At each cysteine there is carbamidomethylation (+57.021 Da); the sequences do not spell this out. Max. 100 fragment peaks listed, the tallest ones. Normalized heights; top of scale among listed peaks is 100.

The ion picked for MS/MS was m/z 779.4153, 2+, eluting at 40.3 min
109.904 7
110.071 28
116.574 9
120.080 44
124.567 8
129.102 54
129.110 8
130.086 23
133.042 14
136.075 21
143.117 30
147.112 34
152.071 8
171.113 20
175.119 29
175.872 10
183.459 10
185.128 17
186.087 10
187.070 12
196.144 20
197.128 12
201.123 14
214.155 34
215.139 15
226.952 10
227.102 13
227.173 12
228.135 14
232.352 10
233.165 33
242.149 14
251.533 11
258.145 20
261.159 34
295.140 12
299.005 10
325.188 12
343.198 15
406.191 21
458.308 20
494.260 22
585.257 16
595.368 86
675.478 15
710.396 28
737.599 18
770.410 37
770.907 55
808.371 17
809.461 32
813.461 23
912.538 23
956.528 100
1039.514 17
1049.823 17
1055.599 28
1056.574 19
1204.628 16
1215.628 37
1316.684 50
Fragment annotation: 175.119: y1 +R; 458.308: y4 +GLL; 595.368: y5 +H; 710.396: y6 +D; 809.461: y7 +V; 956.528: y8 +F; 1055.599: y9 +V; 1215.628: y10 +C; 1316.684: y11 +T; 242.149: b2 +QL; 343.198: b3 +T; 325.188: b3-H2O; 214.155: a2; 770.410: precursor-H2O²⁺; 770.907: precursor-NH3²⁺; 143.117: int GL-CO; 171.113: int GL; 197.128: int LT-H2O; 215.139: int LT; 227.173: int LL; 110.071: imm H; 120.080: imm F; 133.042: imm C(cam)
Best hit: QLTCVFVDHGLLR 0.99
Modified residues: only the fixed ones
Chemical formula: C69H112N20O19S
Calculated monoisotopic mass: 1556.8133 Da
Precursor mass error: +1.7 ppm
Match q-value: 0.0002
From protein: GMP synthase [glutamine-hydrolyzing] (guaA, B0MFA5)
Stretches of unproven order: Q1-L2, G10-L12

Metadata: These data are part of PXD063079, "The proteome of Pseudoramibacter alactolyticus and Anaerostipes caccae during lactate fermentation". Organisms in this study: Anaerostipes caccae and Pseudoramibacter alactolyticus. Mid-exponential cell pellets lysed by bead beating in deoxycholate/B-PER, TCA precipitation, reduction/alkylation, trypsin digestion, C18 tip cleanup; label-free nanoLC-MS/MS on Q Exactive, C18, positive mode, Top10 DDA. Experimental condition: material: cells; time: mid-exponential phase. Digestion was done with trypsin. Run on Q Exactive, fragmented with HCD.